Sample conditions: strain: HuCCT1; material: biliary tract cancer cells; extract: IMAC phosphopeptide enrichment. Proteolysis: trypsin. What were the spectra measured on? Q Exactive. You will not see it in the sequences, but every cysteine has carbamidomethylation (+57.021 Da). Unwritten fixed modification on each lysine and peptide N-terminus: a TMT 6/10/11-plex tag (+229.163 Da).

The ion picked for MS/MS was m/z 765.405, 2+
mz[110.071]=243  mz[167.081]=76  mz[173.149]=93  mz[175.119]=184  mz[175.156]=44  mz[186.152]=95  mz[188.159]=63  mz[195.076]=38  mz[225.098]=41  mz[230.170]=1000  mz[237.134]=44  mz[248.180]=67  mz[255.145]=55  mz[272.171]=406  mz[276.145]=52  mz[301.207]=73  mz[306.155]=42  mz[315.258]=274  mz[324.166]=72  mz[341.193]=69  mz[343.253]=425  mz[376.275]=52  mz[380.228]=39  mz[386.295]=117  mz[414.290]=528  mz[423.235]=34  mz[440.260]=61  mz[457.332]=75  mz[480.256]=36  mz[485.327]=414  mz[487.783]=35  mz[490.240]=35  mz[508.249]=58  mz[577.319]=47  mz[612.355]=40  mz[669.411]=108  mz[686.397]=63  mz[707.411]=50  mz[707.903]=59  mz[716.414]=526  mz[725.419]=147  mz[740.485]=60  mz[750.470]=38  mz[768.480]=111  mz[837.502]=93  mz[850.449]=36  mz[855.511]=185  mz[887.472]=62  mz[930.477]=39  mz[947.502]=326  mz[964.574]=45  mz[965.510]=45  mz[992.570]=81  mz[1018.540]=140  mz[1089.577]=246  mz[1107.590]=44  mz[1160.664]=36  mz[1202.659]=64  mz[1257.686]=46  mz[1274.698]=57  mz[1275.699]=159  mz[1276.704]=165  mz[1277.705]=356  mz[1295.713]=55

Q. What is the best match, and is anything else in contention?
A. LAAPSVSHVS(+79.97)PR
Estimated confidence: firm, 99%

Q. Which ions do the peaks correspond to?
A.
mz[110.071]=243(immonium H)  mz[167.081]=76(n/a)  mz[173.149]=93(n/a)  mz[175.119]=184(y1)  mz[175.156]=44(n/a)  mz[186.152]=95(n/a)  mz[188.159]=63(n/a)  mz[195.076]=38(n/a)  mz[225.098]=41(internal-SH)  mz[230.170]=1000(tag ion)  mz[237.134]=44(internal-HV)  mz[248.180]=67(n/a)  mz[255.145]=55(y2-NH3)  mz[272.171]=406(y2)  mz[276.145]=52(n/a)  mz[301.207]=73(n/a)  mz[306.155]=42(internal-VSH-H2O)  mz[315.258]=274(a1)  mz[324.166]=72(internal-VSH)  mz[341.193]=69(y3-H3PO4)  mz[343.253]=425(b1)  mz[376.275]=52(n/a)  mz[380.228]=39(n/a)  mz[386.295]=117(a2)  mz[414.290]=528(b2)  mz[423.235]=34(internal-VSHV)  mz[440.260]=61(y4-H3PO4)  mz[457.332]=75(a3)  mz[480.256]=36(n/a)  mz[485.327]=414(b3)  mz[487.783]=35(b8-H2O^2+)  mz[490.240]=35(n/a)  mz[508.249]=58(internal-PSVSH)  mz[577.319]=47(y5-H3PO4)  mz[612.355]=40(n/a)  mz[669.411]=108(b5)  mz[686.397]=63(n/a)  mz[707.411]=50(n/a)  mz[707.903]=59(n/a)  mz[716.414]=526(parent-H3PO4^2+)  mz[725.419]=147(n/a)  mz[740.485]=60(a6)  mz[750.470]=38(b6-H2O)  mz[768.480]=111(b6)  mz[837.502]=93(b7-H2O)  mz[850.449]=36(y8-H3PO4)  mz[855.511]=185(b7)  mz[887.472]=62(n/a)  mz[930.477]=39(n/a)  mz[947.502]=326(y9-H3PO4)  mz[964.574]=45(a8)  mz[965.510]=45(n/a)  mz[992.570]=81(b8)  mz[1018.540]=140(y10-H3PO4)  mz[1089.577]=246(y11-H3PO4)  mz[1107.590]=44(n/a)  mz[1160.664]=36(b10-H3PO4)  mz[1202.659]=64(n/a)  mz[1257.686]=46(n/a)  mz[1274.698]=57(n/a)  mz[1275.699]=159(n/a)  mz[1276.704]=165(n/a)  mz[1277.705]=356(n/a)  mz[1295.713]=55(n/a)